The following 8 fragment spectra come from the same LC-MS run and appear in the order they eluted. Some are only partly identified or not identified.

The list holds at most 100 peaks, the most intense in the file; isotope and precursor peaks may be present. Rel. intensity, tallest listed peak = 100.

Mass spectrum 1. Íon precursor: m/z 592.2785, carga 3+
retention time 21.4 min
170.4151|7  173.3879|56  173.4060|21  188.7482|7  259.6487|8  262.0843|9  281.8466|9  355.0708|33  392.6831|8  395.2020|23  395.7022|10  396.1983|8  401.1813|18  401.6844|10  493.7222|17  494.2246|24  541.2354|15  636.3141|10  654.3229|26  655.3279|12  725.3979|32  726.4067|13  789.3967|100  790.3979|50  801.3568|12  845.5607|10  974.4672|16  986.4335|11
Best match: HSSQTIM(ox)NAPM(ox)ELQR (0.90)
Molecular formula: C71H119N23O26S2; Precursor error: -0.1 ppm; Matched intensity: 67%; Stretches of unproven order: H1-T5, N8-A9, P10-R15
Peak identities: y6 789.3967 | y6 iso1 790.3979 | y6-CH4SO 725.3979 | b6 654.3229 | y6++ 395.2020 | b7++ 401.1813 | b9++ 493.7222 | y8 974.4672 | b5 541.2354 | y6-CH4SO iso1 726.4067 | b7 801.3568 | b6 iso1 655.3279 | b9 986.4335 | b6-H2O 636.3141 | y6++ iso1 395.7022 | b7++ iso1 401.6844 | internal-M(ox)N 262.0843

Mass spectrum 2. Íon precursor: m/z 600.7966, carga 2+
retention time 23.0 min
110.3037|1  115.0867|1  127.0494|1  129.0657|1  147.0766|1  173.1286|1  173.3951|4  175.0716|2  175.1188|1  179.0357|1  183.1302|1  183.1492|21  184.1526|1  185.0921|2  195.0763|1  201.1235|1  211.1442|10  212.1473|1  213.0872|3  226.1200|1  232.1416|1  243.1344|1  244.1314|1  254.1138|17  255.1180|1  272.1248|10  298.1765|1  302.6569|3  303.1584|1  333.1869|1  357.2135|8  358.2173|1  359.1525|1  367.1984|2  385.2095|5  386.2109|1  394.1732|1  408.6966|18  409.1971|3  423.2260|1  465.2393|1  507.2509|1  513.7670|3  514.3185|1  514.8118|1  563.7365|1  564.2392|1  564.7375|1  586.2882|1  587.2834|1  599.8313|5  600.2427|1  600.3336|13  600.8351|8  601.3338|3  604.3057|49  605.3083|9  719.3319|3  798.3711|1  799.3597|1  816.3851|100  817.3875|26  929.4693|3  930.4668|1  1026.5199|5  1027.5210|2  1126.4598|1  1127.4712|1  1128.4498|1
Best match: SSPIPDPSSASR (0.90)
Molecular formula: C49H81N15O20; Precursor error: +0.3 ppm; Matched intensity: 87%; Stretches of unproven order: A10-S11
Peak identities: y8 816.3851 | y6 604.3057 | y8 iso1 817.3875 | internal-PI-CO 183.1492 | y8++ 408.6966 | b3-H2O 254.1138 | internal-PI 211.1442 | b3 272.1248 | y6 iso1 605.3083 | a4 357.2135 | y10 1026.5199 | b4 385.2095 | y6++ 302.6569 | internal-PD 213.0872 | y8++ iso1 409.1971 | y10++ 513.7670 | y7 719.3319 | y9 929.4693 | y10 iso1 1027.5210 | b2 175.0716 | b4-H2O 367.1984 | internal-SP 185.0921 | internal-PI-CO iso1 184.1526 | y9++ 465.2393 | b3-H2O iso1 255.1180 | a2 147.0766 | b4 iso1 386.2109 | y9 iso1 930.4668 | y6++ iso1 303.1584 | y6-NH3 587.2834 | y8-H2O 798.3711 | internal-SPI 298.1765 | internal-PI iso1 212.1473 | a4 iso1 358.2173 | y8-NH3 799.3597 | y5 507.2509 | y1 175.1188 | y3 333.1869 | internal-PIPD 423.2260 | a3 244.1314

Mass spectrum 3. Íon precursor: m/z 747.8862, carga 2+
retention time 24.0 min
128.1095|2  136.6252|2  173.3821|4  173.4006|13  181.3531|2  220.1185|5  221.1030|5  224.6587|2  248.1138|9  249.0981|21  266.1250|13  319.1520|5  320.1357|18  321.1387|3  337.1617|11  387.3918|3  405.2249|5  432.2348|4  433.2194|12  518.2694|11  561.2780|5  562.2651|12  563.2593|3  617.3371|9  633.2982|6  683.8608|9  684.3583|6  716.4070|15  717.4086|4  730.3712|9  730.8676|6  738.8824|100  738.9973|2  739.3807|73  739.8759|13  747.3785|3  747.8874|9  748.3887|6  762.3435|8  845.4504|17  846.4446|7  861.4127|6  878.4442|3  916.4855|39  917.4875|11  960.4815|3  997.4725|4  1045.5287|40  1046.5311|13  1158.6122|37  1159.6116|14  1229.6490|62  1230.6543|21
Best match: QHALEAEVVSQAGR (0.99)
Molecular formula: C62H103N21O22; Precursor error: -0.5 ppm; Matched intensity: 90%; Stretches of unproven order: S10-R14
Peak identities: precursor-H2O++ 738.8824 | precursor-H2O++ iso1 739.3807 | y12 1229.6490 | y10 1045.5287 | y9 916.4855 | y11 1158.6122 | b2-NH3 249.0981 | y12 iso1 1230.6543 | b3-NH3 320.1357 | y8 845.4504 | y7 716.4070 | y11 iso1 1159.6116 | b2 266.1250 | y10 iso1 1046.5311 | precursor-H2O++ iso2 739.8759 | b4-NH3 433.2194 | b5-NH3 562.2651 | y5 518.2694 | y9 iso1 917.4875 | b3 337.1617 | y6 617.3371 | b2-H2O 248.1138 | precursor++ 747.8874 | y13++ 683.8608 | b7-NH3 762.3435 | b6-NH3 633.2982 | b8-NH3 861.4127 | precursor++ iso1 748.3887 | y13++ iso1 684.3583 | b5-H2O 561.2780 | b3-H2O 319.1520 | y7 iso1 717.4086 | b4-H2O 432.2348 | b9-NH3 960.4815 | b3-NH3 iso1 321.1387 | b8 878.4442

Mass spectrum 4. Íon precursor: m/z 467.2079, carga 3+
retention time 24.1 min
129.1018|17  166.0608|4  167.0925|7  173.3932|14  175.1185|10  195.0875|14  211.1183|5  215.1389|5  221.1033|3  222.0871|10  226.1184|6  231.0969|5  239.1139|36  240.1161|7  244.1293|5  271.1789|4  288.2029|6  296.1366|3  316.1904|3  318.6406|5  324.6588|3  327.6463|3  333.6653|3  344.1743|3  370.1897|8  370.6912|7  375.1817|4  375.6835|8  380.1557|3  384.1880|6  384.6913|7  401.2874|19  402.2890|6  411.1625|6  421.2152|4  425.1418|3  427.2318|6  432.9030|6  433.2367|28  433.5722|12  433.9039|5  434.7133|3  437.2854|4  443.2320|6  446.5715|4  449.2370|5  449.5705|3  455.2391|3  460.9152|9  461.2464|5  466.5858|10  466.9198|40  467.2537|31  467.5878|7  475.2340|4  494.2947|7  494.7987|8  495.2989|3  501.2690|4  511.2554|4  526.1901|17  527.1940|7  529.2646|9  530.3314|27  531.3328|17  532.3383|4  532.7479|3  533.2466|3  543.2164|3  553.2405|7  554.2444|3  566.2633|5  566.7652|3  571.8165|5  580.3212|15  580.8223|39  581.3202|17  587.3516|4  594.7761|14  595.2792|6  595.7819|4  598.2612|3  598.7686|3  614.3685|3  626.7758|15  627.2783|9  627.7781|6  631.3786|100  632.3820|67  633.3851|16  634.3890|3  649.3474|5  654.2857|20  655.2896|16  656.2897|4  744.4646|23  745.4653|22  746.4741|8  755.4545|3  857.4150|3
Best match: FGMDM(ox)GDRDIAR (0.90)
Molecular formula: C56H90N18O20S2; Precursor error: -0.1 ppm; Matched intensity: 9%; Stretches of unproven order: M5-A11
Peak identities: y11++ 626.7758 | y11-CH4SO++ 594.7761 | y1 175.1185 | y11++ iso1 627.2783 | y11-CH4SO++ iso1 595.2792 | y11++ iso2 627.7781 | y8-CH4SO++ 443.2320 | y10-CH4SO++ 566.2633 | y8++ 475.2340 | y11-CH4SO++ iso2 595.7819 | y10++ 598.2612 | y10++ iso1 598.7686 | y10-CH4SO++ iso1 566.7652 | y9++ iso1 533.2466 | y9++ 532.7479
Likely co-fragmented peptide: THGDDKITEIIR [z=3] - b2 239.1139 | y2 288.2029 | b3 296.1366 | y3 401.2874 | b4 411.1625 | b5 526.1901 | y4 530.3314 | y5 631.3786 | b6 654.2857 | y6 744.4646

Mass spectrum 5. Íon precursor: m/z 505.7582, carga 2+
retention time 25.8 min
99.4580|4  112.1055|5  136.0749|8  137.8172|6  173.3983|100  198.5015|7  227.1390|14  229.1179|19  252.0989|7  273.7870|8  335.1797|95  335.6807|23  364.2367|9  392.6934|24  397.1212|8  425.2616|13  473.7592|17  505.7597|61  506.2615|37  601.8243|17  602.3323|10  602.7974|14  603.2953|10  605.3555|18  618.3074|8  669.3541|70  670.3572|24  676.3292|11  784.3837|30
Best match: (ac)-AIDPM(ox)HIR (0.90)
Molecular formula: C43H71N13O13S; Precursor error: +0.3 ppm; Matched intensity: 66%; Stretches of unproven order: A1-I2, P4-M5, H6-R8
Peak identities: y5++ 335.1797 | y5 669.3541 | precursor++ 505.7597 | precursor++ iso1 506.2615 | y6 784.3837 | y5 iso1 670.3572 | y6++ 392.6934 | y5++ iso1 335.6807 | internal-ID 229.1179 | y5-CH4SO 605.3555 | precursor-CH4SO++ 473.7592 | b2 227.1390 | y3 425.2616

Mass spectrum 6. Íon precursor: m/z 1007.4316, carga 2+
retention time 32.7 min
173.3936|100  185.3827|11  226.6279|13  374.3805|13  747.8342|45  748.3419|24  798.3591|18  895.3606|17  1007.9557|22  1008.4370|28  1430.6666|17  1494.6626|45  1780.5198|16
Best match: ETGMTPM(ox)EILC(cam)SESQER (0.60); none of these (0.40)
Peak identities: y12 1494.6626 | y12++ 747.8342 | y12++ iso1 748.3419 | y13++ 798.3591 | y7 895.3606 | y12-CH4SO 1430.6666

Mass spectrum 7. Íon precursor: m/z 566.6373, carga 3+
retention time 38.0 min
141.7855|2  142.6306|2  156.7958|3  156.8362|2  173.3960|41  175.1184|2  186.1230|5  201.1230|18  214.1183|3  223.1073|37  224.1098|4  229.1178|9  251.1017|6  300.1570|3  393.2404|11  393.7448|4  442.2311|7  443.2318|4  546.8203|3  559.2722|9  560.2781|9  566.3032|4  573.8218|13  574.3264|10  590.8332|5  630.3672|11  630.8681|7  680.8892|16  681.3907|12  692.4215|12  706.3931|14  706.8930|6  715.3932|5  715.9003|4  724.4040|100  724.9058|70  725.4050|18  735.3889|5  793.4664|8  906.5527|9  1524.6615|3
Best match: SYSTLFVDNILNRR (0.90)
Molecular formula: C75H120N22O23; Precursor error: +0.2 ppm; Matched intensity: 66%; Stretches of unproven order: S1-Y2, F6-D8, N9-R13
Peak identities: y12++ 724.4040 | y12++ iso1 724.9058 | a2 223.1073 | y12++ iso2 725.4050 | y11++ 680.8892 | y9++ 573.8218 | y11++ iso1 681.3907 | y6++ 393.2404 | y10++ 630.3672 | y9++ iso1 574.3264 | internal-VDNI 442.2311 | y10++ iso1 630.8681 | b2 251.1017 | y12-H2O++ 715.3932 | a2 iso1 224.1098 | internal-VDNI iso1 443.2318 | y6++ iso1 393.7448 | y12-H2O++ iso1 715.9003 | y1 175.1184

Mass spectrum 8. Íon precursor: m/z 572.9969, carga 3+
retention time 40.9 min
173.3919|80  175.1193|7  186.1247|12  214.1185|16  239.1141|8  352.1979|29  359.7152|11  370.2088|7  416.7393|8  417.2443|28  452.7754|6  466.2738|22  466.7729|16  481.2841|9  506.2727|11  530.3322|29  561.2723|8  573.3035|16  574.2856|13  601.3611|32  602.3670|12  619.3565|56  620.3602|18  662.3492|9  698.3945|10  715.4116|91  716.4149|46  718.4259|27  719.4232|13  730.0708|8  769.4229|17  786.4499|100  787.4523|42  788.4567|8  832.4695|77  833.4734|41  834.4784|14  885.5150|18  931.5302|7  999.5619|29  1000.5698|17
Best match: THLPGLVNVANALLER (0.99)
Molecular formula: C76H129N23O22; Precursor error: +0.4 ppm; Matched intensity: 84%; Stretches of unproven order: T1-H2, P4-G5, L14-E15
Peak identities: y7 786.4499 | y6 715.4116 | b8 832.4695 | b6 619.3565 | y6 iso1 716.4149 | y7 iso1 787.4523 | b8 iso1 833.4734 | y5 601.3611 | y9 999.5619 | b3 352.1979 | y4 530.3322 | y3 417.2443 | b7 718.4259 | b9++ 466.2738 | y8 885.5150 | b6 iso1 620.3602 | y7-NH3 769.4229 | y9 iso1 1000.5698 | internal-VN 214.1185 | b9++ iso1 466.7729 | b8 iso2 834.4784 | b7 iso1 719.4232 | y5 iso1 602.3670 | internal-VN-CO 186.1247 | b5 506.2727 | b7++ 359.7152 | y7 iso2 788.4567 | b8++ 416.7393 | b2 239.1141 | y1 175.1193 | b9 931.5302 | internal-ANAL 370.2088

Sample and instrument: Species sampled: Ferrimicrobium acidiphilum DSM 19497. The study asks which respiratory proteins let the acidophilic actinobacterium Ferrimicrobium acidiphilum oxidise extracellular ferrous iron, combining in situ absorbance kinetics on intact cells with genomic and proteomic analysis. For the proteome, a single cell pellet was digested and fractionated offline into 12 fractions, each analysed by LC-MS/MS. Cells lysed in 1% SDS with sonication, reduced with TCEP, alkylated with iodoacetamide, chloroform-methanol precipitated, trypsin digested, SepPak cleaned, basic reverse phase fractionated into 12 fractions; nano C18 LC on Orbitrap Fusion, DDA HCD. Sample details: run type: fraction series; strain: DSM 19497; material: cells; fraction: basic reverse phase fraction 05. Enzymatic digestion was performed using trypsin. The instrument was Orbitrap Fusion, and the fragmentation method was HCD.